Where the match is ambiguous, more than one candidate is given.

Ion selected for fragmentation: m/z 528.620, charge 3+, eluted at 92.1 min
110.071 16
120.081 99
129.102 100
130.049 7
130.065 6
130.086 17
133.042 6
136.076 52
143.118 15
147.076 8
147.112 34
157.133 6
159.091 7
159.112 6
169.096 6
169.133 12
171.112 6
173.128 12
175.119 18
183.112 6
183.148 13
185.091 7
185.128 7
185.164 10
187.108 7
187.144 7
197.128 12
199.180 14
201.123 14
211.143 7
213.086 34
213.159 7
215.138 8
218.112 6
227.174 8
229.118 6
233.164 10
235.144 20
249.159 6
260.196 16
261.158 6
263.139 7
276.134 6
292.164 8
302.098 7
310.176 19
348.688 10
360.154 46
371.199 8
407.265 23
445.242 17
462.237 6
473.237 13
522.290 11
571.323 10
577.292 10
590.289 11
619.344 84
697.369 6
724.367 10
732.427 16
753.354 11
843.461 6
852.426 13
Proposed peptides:
#1 VYKGEFQLPDFLK (prob. 0.99)
PTMs: none | Calculated mass: 1582.8395 Da | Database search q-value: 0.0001 | Taxon: Homo sapiens | Measured neutral mass: 1582.838 Da
Assigned peaks: y1 147.112 | y2 260.196 | y3 407.265 | y4 522.290 | y5 619.344 | y5^2+ 310.176 | y6 732.427 | b2 263.139 | b5 577.292 | b6 724.367 | b7 852.426 | y1-H2O 129.102 | y1-NH3 130.086 | y7-NH3 843.461 | a2 235.144 | int(LP-CO) 183.148 | int(PD-CO) 185.091 | int(LP) 211.143 | int(PD) 213.086 | int(FL-CO) 233.164 | int(FL) 261.158 | int(FQ) 276.134 | int(YK) 292.164 | int(PDF) 360.154 | int(KGEF) 462.237 | int(LPDF) 473.237 | imm F 120.081 | imm Y 136.076

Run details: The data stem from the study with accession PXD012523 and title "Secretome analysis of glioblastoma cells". The sample under study is from Homo sapiens. Sample details: strain: LN308 glioblastoma cell line; material: conditioned medium (secretome); medium: serum-free DMEM; extract: ethanol-precipitated proteins, tryptic digest. Proteins were cut into peptides with trypsin. Spectra were recorded on Q Exactive using HCD fragmentation.